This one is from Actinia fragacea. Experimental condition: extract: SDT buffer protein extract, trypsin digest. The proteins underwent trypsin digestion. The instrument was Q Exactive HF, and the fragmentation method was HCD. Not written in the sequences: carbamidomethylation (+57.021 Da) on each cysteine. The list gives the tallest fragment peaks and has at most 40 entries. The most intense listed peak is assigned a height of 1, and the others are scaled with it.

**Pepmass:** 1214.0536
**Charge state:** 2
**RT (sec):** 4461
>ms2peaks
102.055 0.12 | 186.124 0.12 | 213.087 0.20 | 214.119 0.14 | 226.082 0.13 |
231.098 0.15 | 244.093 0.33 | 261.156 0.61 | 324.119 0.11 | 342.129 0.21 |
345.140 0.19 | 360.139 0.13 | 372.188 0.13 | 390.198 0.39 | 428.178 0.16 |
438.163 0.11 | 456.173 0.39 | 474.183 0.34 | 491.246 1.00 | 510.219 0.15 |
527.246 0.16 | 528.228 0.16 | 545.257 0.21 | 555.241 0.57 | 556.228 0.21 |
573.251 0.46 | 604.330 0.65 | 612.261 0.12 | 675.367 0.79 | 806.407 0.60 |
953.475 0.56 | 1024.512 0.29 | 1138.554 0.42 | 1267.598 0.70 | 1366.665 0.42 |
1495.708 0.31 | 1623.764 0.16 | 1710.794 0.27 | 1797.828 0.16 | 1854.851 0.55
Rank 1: ETENVGSSQEVENAFMALTEGGK
How sure: very strong
Modified residues: none; Elemental formula: C100H159N27O41S; Monoisotopic mass: 2426.0907 Da; Cleavages seen: 19 of 22; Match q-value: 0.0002; Source protein: Spectrin alpha chain, non-erythrocytic 1-like (LOC116308157, A0A6P8J9G7); Order not fixed by the main ion series: E1-T2, G21-K23
Fragment assignments:
mz,ion
102.055,a1
186.124,y2-H2O
213.087,b2-H2O
214.119,int(NV)
226.082,int(EN-H2O)
231.098,b2
244.093,int(EN)
261.156,y3
342.129,b3-H2O
345.140,int(TEN)
360.139,b3
372.188,y4-H2O
390.198,y4
456.173,b4-H2O
474.183,b4
491.246,y5
545.257,a5
555.241,b5-H2O
556.228,b5-NH3
573.251,b5
604.330,y6
612.261,b6-H2O
675.367,y7
806.407,y8
953.475,y9
1024.512,y10
1138.554,y11
1267.598,y12
1366.665,y13
1495.708,y14
1623.764,y15
1710.794,y16
1797.828,y17
1854.851,y18